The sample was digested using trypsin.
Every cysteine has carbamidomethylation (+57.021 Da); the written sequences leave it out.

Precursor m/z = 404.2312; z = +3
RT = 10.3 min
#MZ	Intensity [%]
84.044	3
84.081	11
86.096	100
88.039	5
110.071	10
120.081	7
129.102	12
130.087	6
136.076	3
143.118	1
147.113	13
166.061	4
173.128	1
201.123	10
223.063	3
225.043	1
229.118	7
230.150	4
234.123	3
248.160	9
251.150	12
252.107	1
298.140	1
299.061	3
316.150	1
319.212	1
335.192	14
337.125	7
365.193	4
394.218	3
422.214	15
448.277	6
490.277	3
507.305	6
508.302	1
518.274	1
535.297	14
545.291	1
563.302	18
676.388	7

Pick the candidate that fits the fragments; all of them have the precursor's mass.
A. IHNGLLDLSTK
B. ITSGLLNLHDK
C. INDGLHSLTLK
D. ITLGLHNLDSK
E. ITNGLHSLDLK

IHNGLLDLSTK, labeled A.

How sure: very strong
Annotated peaks:
86.096 → imm L/I
563.302 → y5
422.214 → b4
335.192 → y3
535.297 → b5
147.113 → y1
129.102 → y1-H2O
251.150 → b2
84.081 → imm K-NH3
110.071 → imm H
201.123 → internal LS
248.160 → y2
229.118 → internal LD
676.388 → y6
130.087 → y1-NH3
507.305 → a5
448.277 → y4
88.039 → imm D
230.150 → y2-H2O
365.193 → b3
394.218 → a4
518.274 → b5-NH3
298.140 → internal DLS-H2O
545.291 → y5-H2O
173.128 → internal LS-CO
316.150 → internal DLS
252.107 → internal HN